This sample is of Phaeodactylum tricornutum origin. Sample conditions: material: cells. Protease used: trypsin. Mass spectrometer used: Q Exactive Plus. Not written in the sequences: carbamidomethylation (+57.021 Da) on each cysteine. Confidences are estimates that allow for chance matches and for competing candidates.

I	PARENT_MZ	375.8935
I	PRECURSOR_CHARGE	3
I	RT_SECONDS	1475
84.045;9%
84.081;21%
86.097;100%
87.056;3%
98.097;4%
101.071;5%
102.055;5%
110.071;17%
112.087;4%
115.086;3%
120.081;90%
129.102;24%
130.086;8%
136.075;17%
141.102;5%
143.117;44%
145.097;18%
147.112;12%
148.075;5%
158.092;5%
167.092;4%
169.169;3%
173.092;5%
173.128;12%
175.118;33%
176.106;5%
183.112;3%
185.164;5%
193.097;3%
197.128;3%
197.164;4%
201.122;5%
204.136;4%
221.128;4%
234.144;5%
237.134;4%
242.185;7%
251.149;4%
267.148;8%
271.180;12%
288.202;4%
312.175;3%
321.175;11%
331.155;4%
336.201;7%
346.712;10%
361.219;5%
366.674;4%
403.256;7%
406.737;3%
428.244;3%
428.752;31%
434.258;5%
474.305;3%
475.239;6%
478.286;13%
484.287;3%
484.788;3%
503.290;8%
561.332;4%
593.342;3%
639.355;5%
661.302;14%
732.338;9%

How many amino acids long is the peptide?
The peptide has 11 residues.

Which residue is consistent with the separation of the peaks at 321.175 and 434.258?
The spacing comes out at 113.083. That corresponds to leucine or isoleucine (L/I), residue mass 113.084.

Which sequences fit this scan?
VVHLSGVISSK
Probability: 99%

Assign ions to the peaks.
m/z 84.081: K-NH3 immonium
m/z 86.097: L/I immonium
m/z 110.071: H immonium
m/z 129.102: y1-H2O
m/z 130.086: y1-NH3
m/z 147.112: y1
m/z 234.144: y2
m/z 321.175: y3
m/z 336.201: b3
m/z 434.258: y4
m/z 593.342: b6

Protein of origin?
Uncharacterized protein (PTTT1_LOCUS2892, A0A8J9X0Y6), residues 79 to 89.

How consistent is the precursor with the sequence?
The m/z calculates to 375.8924, so the error is +2.9 ppm.

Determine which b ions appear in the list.
b3 and b6.